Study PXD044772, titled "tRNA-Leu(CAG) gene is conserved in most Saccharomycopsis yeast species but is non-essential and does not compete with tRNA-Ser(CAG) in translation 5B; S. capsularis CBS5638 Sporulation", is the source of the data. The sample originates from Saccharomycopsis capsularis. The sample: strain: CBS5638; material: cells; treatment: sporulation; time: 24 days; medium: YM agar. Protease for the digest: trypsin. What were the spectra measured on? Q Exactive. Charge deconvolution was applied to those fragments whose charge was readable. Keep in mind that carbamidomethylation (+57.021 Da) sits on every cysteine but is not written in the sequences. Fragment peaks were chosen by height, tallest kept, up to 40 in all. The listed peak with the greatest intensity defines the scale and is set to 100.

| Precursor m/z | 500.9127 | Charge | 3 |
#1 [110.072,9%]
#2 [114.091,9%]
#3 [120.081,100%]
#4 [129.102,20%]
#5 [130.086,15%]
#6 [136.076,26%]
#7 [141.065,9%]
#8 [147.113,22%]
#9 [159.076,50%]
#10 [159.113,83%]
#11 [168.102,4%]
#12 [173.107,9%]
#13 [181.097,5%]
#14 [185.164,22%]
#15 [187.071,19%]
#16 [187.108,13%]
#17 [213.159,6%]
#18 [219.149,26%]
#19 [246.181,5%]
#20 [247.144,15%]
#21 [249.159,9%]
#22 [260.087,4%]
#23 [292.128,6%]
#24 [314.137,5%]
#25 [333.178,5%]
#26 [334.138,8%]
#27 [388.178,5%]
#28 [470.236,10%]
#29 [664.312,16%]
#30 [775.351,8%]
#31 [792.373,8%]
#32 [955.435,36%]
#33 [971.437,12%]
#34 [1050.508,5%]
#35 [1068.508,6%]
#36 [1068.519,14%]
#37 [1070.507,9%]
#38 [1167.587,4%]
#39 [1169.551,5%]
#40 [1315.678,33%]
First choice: unassigned
Precursor neutral mass: 1499.716 Da